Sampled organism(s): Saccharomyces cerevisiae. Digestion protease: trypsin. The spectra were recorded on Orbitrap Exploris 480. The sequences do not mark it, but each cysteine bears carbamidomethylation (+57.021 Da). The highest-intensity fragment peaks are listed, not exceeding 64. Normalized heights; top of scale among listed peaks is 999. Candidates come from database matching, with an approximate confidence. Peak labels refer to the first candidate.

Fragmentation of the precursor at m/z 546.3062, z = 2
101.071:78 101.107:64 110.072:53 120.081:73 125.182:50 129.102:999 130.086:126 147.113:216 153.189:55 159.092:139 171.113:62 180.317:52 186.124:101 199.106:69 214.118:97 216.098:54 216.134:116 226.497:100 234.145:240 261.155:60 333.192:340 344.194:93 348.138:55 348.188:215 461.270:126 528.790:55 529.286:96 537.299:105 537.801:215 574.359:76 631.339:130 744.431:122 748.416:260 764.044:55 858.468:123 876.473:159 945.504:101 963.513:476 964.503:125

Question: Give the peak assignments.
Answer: immonium Q at 101.07, a1 at 101.11, y1-18 at 129.10, y1-17 at 130.09, y1 at 147.11, b2-17 at 199.11, int SQ at 216.10, b2 at 216.13, y2 at 234.15, b3 at 344.19, y3 at 348.19, y4 at 461.27, parent-18(2+) at 537.30, parent-17(2+) at 537.80, y5 at 574.36, b6 at 631.34, b7 at 744.43, y7 at 748.42, b8 at 858.47, y8 at 876.47, b9 at 945.50, y9 at 963.51

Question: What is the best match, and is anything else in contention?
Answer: KSQSSLLNSK
Assignment confidence: very high, 99%
Not ruled out: none found

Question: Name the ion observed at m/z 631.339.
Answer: Ion: b6. m/z: 631.339. Corresponds to the first 6 residues (KSQSSL), charge 1+.

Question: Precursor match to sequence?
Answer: Theoretical m/z = 546.3064, thus error = -0.4 ppm.